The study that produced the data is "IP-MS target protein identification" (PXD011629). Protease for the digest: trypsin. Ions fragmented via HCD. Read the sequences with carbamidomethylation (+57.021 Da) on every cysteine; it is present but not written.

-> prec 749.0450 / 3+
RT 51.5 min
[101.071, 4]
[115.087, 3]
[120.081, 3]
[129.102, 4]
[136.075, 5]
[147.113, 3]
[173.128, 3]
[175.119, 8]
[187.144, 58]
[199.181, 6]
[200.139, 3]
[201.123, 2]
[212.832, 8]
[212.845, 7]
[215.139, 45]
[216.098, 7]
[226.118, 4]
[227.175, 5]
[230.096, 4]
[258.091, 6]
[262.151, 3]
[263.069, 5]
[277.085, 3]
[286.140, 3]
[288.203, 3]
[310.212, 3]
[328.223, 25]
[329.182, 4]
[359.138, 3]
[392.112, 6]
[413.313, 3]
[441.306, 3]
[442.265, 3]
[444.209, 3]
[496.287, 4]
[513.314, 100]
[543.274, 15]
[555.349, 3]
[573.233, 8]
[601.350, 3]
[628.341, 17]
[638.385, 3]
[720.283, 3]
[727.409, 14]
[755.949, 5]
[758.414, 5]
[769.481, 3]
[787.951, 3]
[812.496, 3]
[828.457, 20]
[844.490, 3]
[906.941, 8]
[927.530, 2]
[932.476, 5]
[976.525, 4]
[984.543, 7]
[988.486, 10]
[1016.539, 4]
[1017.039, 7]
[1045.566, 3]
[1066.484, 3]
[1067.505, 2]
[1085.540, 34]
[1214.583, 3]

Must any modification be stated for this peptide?
Yes - oxidation on M9.

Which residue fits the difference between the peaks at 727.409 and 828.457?
The gap comes to 101.048. The residue that fits is threonine (T), residue mass 101.048.

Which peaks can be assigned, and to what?
175.119 [y1+], 288.203 [y2+], 513.314 [y4+], 628.341 [y5+], 727.409 [y6+], 828.457 [y7+], 988.486 [y8+], 1085.540 [y9+], 543.274 [y9++], 1214.583 [y10+], 215.139 [b2+], 328.223 [b3+], 441.306 [b4+], 769.481 [b7+], 496.287 [y4-NH3+], 310.212 [b3-H2O+], 638.385 [b6-H2O+], 187.144 [a2+], 413.313 [a4+], 173.128 [internal TV-CO], 199.181 [internal LL-CO], 201.123 [internal TV], 216.098 [internal TN], 226.118 [internal PQ], 227.175 [internal LL], 230.096 [internal PC-CO], 258.091 [internal PC], 263.069 [internal DM(ox)], 277.085 [internal M(ox)E], 329.182 [internal ITN], 359.138 [internal PCT], 392.112 [internal DM(ox)E], 442.265 [internal LITN], 444.209 [internal TNID], 573.233 [internal PCTVD], 101.071 [imm Q]

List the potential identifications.
TLLITNIDM(ox)EPCTVDPQLR
Confidence: almost certain
Other possibilities: none close

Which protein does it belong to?
A-kinase anchor protein 11 (AKAP11, Q9UKA4, Homo sapiens), residues 1809 to 1827.

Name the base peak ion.
The identity of the m/z 513.314 peak is y4+: the last 4 residues (PQLR), charge 1+.

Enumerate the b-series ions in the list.
b2, b3, b4 and b7.

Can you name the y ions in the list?
y1, y2, y4, y5, y6, y7, y8, y9 and y10.